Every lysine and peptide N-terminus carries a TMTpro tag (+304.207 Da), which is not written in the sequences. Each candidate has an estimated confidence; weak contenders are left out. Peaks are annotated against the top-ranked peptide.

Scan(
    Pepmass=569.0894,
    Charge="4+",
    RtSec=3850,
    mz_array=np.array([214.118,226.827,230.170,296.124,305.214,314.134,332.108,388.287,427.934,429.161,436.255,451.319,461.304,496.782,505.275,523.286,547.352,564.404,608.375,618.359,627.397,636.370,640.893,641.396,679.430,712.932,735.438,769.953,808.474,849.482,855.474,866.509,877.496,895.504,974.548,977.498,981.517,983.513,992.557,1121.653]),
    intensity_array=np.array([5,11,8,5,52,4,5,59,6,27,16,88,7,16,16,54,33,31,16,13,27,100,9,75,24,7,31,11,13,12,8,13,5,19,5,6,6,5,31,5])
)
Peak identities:
mz,ion
451.319,y1+ +K
564.404,y2+ +I
679.430,y3+ +D
808.474,y4+ +E
895.504,y5+ +S
992.557,y6+ +P
496.782,y6++
712.932,y7++ +K
769.953,y8++ +N
436.255,b1+ +M
523.286,b2+ +S
636.370,b3+ +L
735.438,b4+ +V
849.482,b5+ +N
641.396,b6++ +K
855.474,b10++
877.496,y5-H2O+
974.548,y6-H2O+
505.275,b2-H2O+
618.359,b3-H2O+
608.375,a3+
214.118,internal-VN
296.124,internal-PSE-H2O
314.134,internal-PSE
332.108,internal-SED
429.161,internal-PSED
547.352,internal-NK
305.214,whole tag
Putative IDs:
- MSLVNKPSEDIK - 99%
Modifications: only the fixed ones; Chemical formula: C82[13C]21H176N18[15N]6O29S; Calculated monoisotopic mass: 2272.3282 Da; Error: +0.1 ppm; Intensity explained: 82%; Backbone bonds with an ion: 11 of 11; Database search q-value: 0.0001; Precursor neutral mass: 2272.328 Da; Residues the ladder does not order: none

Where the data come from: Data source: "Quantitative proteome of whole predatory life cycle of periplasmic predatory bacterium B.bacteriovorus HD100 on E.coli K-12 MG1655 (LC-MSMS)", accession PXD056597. The sample analysed here came from Bdellovibrio bacteriovorus HD100. Recorded for this sample: strain: HD100 and K-12 MG1655; material: cell pellet; genotype: wild type; medium: Ca/HEPES buffer. Enzyme used for proteolysis: trypsin. Data acquired on Orbitrap Fusion Lumos.